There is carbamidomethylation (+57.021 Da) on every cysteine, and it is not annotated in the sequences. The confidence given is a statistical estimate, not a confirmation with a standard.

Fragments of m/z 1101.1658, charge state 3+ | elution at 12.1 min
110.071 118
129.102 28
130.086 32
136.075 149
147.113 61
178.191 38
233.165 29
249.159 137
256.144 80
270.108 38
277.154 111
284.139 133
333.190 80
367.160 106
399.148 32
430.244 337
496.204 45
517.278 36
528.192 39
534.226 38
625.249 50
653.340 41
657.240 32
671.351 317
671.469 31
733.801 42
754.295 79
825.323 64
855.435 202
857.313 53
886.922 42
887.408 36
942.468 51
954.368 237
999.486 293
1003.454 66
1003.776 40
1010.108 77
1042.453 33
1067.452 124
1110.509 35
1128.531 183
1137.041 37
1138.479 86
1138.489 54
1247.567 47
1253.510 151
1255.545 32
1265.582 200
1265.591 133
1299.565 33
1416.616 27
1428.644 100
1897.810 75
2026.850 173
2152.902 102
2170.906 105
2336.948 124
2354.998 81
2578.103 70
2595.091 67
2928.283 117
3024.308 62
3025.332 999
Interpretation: LYPPGDEEEAELADSSGLYHEGSPSPGSPWK (0.99)
Modifications: none
Elemental formula: C146H209N35O53
Calculated monoisotopic mass: 3300.4735 Da
Precursor error: +0.6 ppm
Explained intensity: 65%
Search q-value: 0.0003
Observed mass: 3300.476 Da
Order not fixed by the main ion series: L1-Y2, P4-E7, E8-D14, S15-L18, P24-S25, P26-G27
Peaks accounted for: {"147.113": "y1 +K", "333.190": "y2 +W", "430.244": "y3 +P", "517.278": "y4 +S", "671.351": "y6 +PG", "855.435": "y8 +PS", "942.468": "y9 +S", "999.486": "y10 +G", "1128.531": "y11 +E", "1265.591": "y12 +H", "1428.644": "y13 +Y", "886.922": "y17++", "1265.582": "y24++", "2928.283": "y28", "3025.332": "y29 +P", "277.154": "b2 +LY", "129.102": "y1-H2O", "130.086": "y1-NH3", "653.340": "y6-H2O", "249.159": "a2", "256.144": "int PW-CO", "270.108": "int PGD", "284.139": "int PW", "367.160": "int PPGD", "399.148": "int PGDE", "496.204": "int PPGDE", "528.192": "int PGDEE", "625.249": "int PPGDEE", "657.240": "int PGDEEE", "110.071": "H immonium", "136.075": "Y immonium"}

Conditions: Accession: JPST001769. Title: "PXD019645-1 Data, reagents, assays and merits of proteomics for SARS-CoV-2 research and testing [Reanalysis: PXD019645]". The proteins were cleaved with trypsin. Spectrometer: Orbitrap Fusion Lumos.